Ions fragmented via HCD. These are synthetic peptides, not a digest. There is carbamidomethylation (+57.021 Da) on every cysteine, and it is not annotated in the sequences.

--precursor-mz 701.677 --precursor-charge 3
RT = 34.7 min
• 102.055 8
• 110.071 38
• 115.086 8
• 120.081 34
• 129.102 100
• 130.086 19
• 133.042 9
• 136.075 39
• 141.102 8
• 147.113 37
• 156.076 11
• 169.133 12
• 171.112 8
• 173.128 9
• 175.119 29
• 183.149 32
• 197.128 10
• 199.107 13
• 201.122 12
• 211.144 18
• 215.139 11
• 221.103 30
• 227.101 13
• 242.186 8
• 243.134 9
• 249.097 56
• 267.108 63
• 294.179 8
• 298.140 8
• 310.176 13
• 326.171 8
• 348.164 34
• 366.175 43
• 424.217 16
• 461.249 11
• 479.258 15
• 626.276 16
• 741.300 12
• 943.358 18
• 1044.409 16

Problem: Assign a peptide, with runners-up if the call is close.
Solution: {"EHVLKLEPLTSDDSDNYK": 0.99}

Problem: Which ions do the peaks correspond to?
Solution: 102.06 is a1; 110.07 is imm H; 129.10 is y1-H2O; 130.09 is y1-NH3; 136.08 is imm Y; 147.11 is y1; 183.15 is internal PL-CO; 197.13 is internal LT-H2O; 199.11 is internal EP-CO; 211.14 is internal PL; 215.14 is internal LT; 227.10 is internal EP; 242.19 is internal LK; 243.13 is internal LE; 249.10 is b2-H2O; 267.11 is b2; 310.18 is y2; 348.16 is b3-H2O; 366.18 is b3; 424.22 is y3; 461.25 is b4-H2O; 479.26 is b4; 626.28 is y5; 741.30 is y6; 943.36 is y8; 1044.41 is y9